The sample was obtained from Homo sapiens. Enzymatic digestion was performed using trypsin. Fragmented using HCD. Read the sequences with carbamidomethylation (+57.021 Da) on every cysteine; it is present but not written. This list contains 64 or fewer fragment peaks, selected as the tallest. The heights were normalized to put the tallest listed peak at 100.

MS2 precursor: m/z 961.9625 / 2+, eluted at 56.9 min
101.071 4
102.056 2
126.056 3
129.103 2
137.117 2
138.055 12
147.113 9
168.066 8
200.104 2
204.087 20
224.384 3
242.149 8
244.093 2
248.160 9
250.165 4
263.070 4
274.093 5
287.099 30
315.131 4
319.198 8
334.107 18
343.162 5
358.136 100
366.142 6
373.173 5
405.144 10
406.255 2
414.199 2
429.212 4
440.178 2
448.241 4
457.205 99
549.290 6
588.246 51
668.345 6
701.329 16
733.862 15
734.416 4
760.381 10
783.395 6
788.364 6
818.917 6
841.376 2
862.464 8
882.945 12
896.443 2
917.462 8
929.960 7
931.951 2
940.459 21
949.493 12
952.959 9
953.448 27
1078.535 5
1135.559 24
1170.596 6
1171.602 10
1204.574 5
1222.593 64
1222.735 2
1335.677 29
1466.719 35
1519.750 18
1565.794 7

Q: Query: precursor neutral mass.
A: 1921.910 Da, the result of (m/z minus 1.00728) times 2.

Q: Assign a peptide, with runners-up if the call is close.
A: (+43.01)-DQAVMISGESGAGKTEATK [0.99]

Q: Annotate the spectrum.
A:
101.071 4 imm Q
102.056 2 imm E
126.056 3 n/a
129.103 2 y1-H2O
137.117 2 n/a
138.055 12 n/a
147.113 9 y1
168.066 8 n/a
200.104 2 int. QA
204.087 20 n/a
224.384 3 n/a
242.149 8 n/a
244.093 2 n/a
248.160 9 y2
250.165 4 n/a
263.070 4 n/a
274.093 5 n/a
287.099 30 b2
315.131 4 n/a
319.198 8 y3
334.107 18 n/a
343.162 5 n/a
358.136 100 b3
366.142 6 n/a
373.173 5 n/a
405.144 10 n/a
406.255 2 n/a
414.199 2 n/a
429.212 4 a4
440.178 2 b4-NH3
448.241 4 y4
457.205 99 b4
549.290 6 y5
588.246 51 b5
668.345 6 y14 2+
701.329 16 b6
733.862 15 y15 2+
734.416 4 n/a
760.381 10 n/a
783.395 6 y16 2+
788.364 6 b7
818.917 6 y17 2+
841.376 2 n/a
862.464 8 y9
882.945 12 y18 2+
896.443 2 n/a
917.462 8 n/a
929.960 7 n/a
931.951 2 n/a
940.459 21 n/a
949.493 12 y10
952.959 9 precursor-H2O 2+
953.448 27 precursor-NH3 2+
1078.535 5 y11
1135.559 24 y12
1170.596 6 n/a
1171.602 10 n/a
1204.574 5 y13-H2O
1222.593 64 y13
1222.735 2 n/a
1335.677 29 y14
1466.719 35 y15
1519.750 18 n/a
1565.794 7 y16

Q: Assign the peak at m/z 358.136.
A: The peak at m/z 358.136 is b3: the first 3 residues (DQA), charge 1+.

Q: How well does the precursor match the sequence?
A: m/z calculated: 961.9598. Resulting error: +2.8 ppm.

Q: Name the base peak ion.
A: m/z 358.136 is labelled b3, which refers to the first 3 residues (DQA), charge 1+.